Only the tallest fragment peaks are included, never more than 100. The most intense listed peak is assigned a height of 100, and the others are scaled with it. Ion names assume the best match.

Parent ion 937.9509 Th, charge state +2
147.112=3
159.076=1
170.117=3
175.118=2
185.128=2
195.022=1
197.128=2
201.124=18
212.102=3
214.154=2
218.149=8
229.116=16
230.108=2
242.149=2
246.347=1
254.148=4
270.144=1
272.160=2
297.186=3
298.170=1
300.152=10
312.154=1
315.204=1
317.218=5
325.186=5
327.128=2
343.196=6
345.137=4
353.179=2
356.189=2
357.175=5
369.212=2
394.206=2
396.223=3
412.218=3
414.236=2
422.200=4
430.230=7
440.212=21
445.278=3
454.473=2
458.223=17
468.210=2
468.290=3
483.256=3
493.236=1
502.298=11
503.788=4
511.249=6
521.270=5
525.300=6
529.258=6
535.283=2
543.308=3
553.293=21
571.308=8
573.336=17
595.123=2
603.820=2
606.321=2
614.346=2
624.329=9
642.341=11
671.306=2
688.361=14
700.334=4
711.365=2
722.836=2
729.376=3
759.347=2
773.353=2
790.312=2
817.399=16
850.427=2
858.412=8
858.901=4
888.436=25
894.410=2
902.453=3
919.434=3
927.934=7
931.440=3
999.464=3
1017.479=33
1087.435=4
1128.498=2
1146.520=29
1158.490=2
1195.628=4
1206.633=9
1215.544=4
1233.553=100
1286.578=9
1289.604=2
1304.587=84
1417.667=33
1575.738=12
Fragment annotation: 1233.553: y12, 1304.587: y13, 1417.667: y14, 1017.479: y10, 1146.520: y11, 888.436: y9, 440.212: b5-H2O, 553.293: b6-H2O, 201.124: a2, 573.336: y6, 458.223: b5, 817.399: y8, 229.116: b2, 688.361: y7, 1575.738: y16, 642.341: b7, 502.298: y5, 300.152: b3, 624.329: b7-H2O, 1286.578: y13-H2O, 858.412: b9, 218.149: y2, 571.308: b6, 430.230: a5, 343.196: internal IAGT, 317.218: y3, 357.175: b4, 1215.544: y12-H2O, 700.334: y14-H2O++, 729.376: b8, 147.112: y1, 445.278: y4, 543.308: a6, 999.464: y10-H2O, 1128.498: y11-H2O, 711.365: b8-H2O, 614.346: a7, 242.149: internal IAG, 272.160: a3, 356.189: internal AGQV, 185.128: internal IA, 159.076: internal GT
Rank 1: DIAGTLASEEAEDAGQVAK [near certain, 99%]
Calculated monoisotopic mass: 1873.8905 Da | Precursor mass error: -1.7 ppm | Measured neutral mass: 1873.887 Da | Residues the ladder does not order: D1-I2

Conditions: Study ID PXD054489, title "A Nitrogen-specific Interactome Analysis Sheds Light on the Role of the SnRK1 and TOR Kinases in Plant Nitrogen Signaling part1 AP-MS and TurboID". This sample is of Arabidopsis thaliana origin. Experimental condition: strain: PSB-D cell culture; material: cell suspension culture cells. The sample was digested using trypsin. Recorded on Q Exactive.